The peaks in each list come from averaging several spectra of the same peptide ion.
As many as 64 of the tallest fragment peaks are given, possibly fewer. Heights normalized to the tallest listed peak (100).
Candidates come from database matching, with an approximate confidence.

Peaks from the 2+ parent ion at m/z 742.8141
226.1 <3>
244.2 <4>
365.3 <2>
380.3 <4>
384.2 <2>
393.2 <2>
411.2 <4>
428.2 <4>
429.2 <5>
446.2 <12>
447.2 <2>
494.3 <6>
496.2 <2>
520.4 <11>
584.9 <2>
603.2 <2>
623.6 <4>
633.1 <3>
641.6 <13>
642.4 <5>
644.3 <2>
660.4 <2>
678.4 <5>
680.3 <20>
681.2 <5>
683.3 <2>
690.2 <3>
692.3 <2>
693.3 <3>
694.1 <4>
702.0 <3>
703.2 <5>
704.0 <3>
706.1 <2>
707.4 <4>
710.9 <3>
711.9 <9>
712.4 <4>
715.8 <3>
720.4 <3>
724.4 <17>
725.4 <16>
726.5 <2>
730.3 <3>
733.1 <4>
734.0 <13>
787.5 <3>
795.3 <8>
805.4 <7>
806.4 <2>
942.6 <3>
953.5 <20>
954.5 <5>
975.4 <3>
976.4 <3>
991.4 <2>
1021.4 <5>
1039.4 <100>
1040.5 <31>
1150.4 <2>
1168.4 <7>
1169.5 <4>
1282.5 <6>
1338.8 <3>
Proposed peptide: TTNEPFDGEEM(ox)AK (confidence 0.99)
Mods: oxidation on M11
Share of listed intensity explained: 61%
Source protein: Vesicular-fusion protein sec18 (sec18, Q9P7Q4)
Position in protein: 159-171
Explained peaks:
mz,ion
365.3,y3
428.2,b4-H2O
429.2,b4-NH3
446.2,b4
447.2,b4 isotope
494.3,y4
520.4,y9++
641.6,y11++
680.3,y6
681.2,y6 isotope
690.2,b6
692.3,y12++
734.0,precursor-H2O++
795.3,y7
805.4,b7
806.4,b7 isotope
991.4,b9
1021.4,y9-H2O
1039.4,y9
1040.5,y9 isotope
1150.4,y10-H2O
1168.4,y10
1169.5,y10 isotope
1282.5,y11

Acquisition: Taxonomy: Schizosaccharomyces pombe. MS2 fragmentation method: CID. MS2 resolution: low (0.5 m/z tolerance).